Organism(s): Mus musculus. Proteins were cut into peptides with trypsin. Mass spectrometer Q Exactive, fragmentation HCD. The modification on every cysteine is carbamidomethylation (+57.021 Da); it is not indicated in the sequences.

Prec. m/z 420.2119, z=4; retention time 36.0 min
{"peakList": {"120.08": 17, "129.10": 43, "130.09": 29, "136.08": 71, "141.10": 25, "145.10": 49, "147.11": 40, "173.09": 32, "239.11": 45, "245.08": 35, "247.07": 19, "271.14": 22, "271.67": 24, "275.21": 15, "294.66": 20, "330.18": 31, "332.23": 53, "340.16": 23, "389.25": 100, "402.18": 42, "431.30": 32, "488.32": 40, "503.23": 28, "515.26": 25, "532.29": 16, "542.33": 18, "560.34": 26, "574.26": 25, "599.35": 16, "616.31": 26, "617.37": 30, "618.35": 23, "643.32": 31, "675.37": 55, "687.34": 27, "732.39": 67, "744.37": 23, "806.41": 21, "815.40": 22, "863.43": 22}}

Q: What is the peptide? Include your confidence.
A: ATTHYLQMDEVK[GG]K (99%)

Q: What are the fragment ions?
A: y1 at 147.11, y2 at 389.25, y3 at 488.32, y4 at 617.37, y5 at 732.39, y6 at 863.43, b2 at 173.09, b5 at 574.26, b6 at 687.34, b7 at 815.40, y1-H2O at 129.10, y1-NH3 at 130.09, y4-H2O at 599.35, y11-H2O++ at 744.37, a2 at 145.10, TH internal at 239.11, DE internal at 245.08, MD internal at 247.07, TTH internal at 340.16, THY internal at 402.18, TTHY internal at 503.23, THYL internal at 515.26, immonium Y at 136.08